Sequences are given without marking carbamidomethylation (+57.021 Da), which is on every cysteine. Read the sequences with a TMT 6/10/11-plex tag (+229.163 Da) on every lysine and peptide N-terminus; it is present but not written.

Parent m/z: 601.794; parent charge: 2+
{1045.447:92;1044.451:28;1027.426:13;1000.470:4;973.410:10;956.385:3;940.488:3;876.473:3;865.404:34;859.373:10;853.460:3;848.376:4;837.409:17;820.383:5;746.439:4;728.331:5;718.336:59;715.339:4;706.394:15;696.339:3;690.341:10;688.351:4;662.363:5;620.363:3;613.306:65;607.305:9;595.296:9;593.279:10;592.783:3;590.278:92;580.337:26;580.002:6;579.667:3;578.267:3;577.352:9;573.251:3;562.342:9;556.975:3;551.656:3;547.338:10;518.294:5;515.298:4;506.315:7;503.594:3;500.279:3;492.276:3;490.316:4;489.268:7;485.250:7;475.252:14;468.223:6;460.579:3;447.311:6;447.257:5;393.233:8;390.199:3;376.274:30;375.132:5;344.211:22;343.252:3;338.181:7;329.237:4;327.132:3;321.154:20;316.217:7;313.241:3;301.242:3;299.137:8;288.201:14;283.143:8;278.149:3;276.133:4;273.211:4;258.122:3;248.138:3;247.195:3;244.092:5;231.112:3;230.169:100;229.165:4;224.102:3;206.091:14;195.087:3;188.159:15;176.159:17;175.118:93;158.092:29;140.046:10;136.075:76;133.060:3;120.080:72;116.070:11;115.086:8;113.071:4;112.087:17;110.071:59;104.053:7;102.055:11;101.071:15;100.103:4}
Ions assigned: 175.12 y1 +R | 338.18 y2 +Y | 485.25 y3 +F | 613.31 y4 +Q | 728.33 y5 +D | 859.37 y6 +M | 344.21 b1 +N | 475.25 b2 +M | 590.28 b3 +D | 718.34 b4 +Q | 865.40 b5 +F | 158.09 y1-NH3 | 321.15 y2-NH3 | 468.22 y3-NH3 | 595.30 y4-H2O | 573.25 b3-NH3 | 848.38 b5-NH3 | 316.22 a1 | 447.26 a2 | 690.34 a4 | 837.41 a5 | 592.78 parent-H2O²⁺ | 593.28 parent-NH3²⁺ | 244.09 internal DQ | 248.14 internal QF-CO | 276.13 internal QF | 375.13 internal MDQ | 101.07 Q immonium | 104.05 M immonium | 112.09 R-NH3 immonium | 120.08 F immonium | 136.08 Y immonium | 230.17 cleaved tag
Best candidate: NMDQFYR
Certainty: 0.99
Mods: only the fixed ones
Theoretical neutral mass: 1201.5753 Da
Intensity explained: 58%
Protein: Eukaryotic translation initiation factor 5 (NEMVEDRAFT_v1g99103, A7RZU8)
Position in protein: 10-16
Taxon: Nematostella vectensis

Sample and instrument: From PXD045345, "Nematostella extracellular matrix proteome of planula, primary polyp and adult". Origin (species): Nematostella vectensis. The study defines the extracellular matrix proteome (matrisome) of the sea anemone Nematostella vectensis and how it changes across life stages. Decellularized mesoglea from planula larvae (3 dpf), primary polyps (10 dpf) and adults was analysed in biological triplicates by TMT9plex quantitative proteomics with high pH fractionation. The sample: material: decellularized mesoglea (extracellular matrix). The peptides result from digestion with trypsin. For these measurements the instrument was Q Exactive.